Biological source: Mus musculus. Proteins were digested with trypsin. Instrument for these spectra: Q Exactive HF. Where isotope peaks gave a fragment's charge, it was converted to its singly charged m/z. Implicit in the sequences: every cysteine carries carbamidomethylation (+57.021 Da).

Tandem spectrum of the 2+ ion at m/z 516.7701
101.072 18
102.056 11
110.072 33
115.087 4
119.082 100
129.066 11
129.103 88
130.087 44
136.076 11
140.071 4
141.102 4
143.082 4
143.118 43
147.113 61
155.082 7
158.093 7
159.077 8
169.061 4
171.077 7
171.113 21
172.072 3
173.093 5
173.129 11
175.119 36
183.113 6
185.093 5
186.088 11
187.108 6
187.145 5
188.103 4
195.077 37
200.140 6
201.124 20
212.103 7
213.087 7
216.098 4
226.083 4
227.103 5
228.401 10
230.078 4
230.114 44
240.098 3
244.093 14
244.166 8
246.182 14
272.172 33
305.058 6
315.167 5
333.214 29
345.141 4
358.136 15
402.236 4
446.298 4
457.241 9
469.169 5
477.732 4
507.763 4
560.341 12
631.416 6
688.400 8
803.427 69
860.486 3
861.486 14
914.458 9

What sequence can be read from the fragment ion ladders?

The precursor is at m/z 516.7701, its charge is 2+, and its neutral mass is 1031.526 Da.

The y series is read from the C-terminus and starts from water plus a proton (19.018):
y1 147.113: +128.095 = K
y2 246.182: +99.069 = V
y3 333.214: +87.032 = S
y4 446.298: +113.084 = L/I
y5 560.341: +114.043 = N
y6 688.400: +128.059 = Q
y7 803.427: +115.027 = D
Gap from the last y ion to MH+: 229.11 = maybe Q + T; order not shown

b ladder (N-terminus first), start = proton (1.007):
b2 230.114: +229.107 = maybe Q + T; order not shown
b3 345.141: +115.027 = D

So far the sequence reads [229.107]DQNLSVK, with masses in place of the unread parts. Read L as L or I.

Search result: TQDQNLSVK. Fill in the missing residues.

- TQ: calculated 229.106, observed 229.107
Peptide mass: 1031.525 Da (calculated).

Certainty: 0.99
Peak labels:
101.072: immonium Q
129.103: y1-H2O
130.087: y1-NH3
147.113: y1
212.103: b2-H2O
213.087: b2-NH3
230.114: b2
246.182: y2
315.167: int(NLS)
333.214: y3
345.141: b3
358.136: int(DQN)
446.298: y4
457.241: y8-H2O^2+
507.763: parent-H2O^2+
560.341: y5
688.400: y6
803.427: y7
914.458: y8-NH3